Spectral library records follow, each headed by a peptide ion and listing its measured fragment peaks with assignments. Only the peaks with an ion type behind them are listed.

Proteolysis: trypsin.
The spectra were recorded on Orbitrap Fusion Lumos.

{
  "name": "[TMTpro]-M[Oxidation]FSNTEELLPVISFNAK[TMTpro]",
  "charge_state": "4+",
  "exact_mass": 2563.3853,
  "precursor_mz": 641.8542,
  "mz_array": [120.081, 310.212, 360.142, 451.318, 452.250, 522.357, 535.319, 599.314, 619.370, 636.398, 800.392, 870.498, 901.439, 1159.520],
  "intensity_array": [0.35, 0.21, 0.17, 1.00, 0.26, 0.67, 0.13, 0.29, 0.22, 0.48, 0.19, 0.37, 0.14, 0.25],
  "assignment": ["imm F", "internal LPV", "internal TEE", "y1", "b1", "y2", "b2-CH4SO", "b2", "y3-NH3", "y3", "b4", "y5", "b5", "b7"]
}
Conf.: 0.99

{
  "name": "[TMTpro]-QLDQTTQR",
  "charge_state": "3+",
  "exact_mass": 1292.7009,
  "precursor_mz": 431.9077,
  "mz_array": [175.119, 229.118, 230.113, 286.151, 303.177, 305.214, 308.164, 387.198, 404.224, 405.278, 505.272, 518.362, 529.331, 546.356, 615.319, 616.303, 633.331, 661.382, 730.350, 748.358],
  "intensity_array": [0.86, 0.18, 0.11, 0.27, 0.30, 0.59, 0.16, 0.11, 0.83, 0.49, 1.00, 0.14, 0.37, 0.62, 0.32, 0.73, 0.71, 0.52, 0.10, 0.31],
  "assignment": ["y1", "internal LD", "internal QT", "y2-NH3", "y2", "whole tag", "y5-H2O 2+", "y3-NH3", "y3", "a1", "y4", "a2", "b2-NH3", "b2", "y5-H2O", "y5-NH3", "y5", "b3", "y6-H2O", "y6"]
}
Conf.: 0.99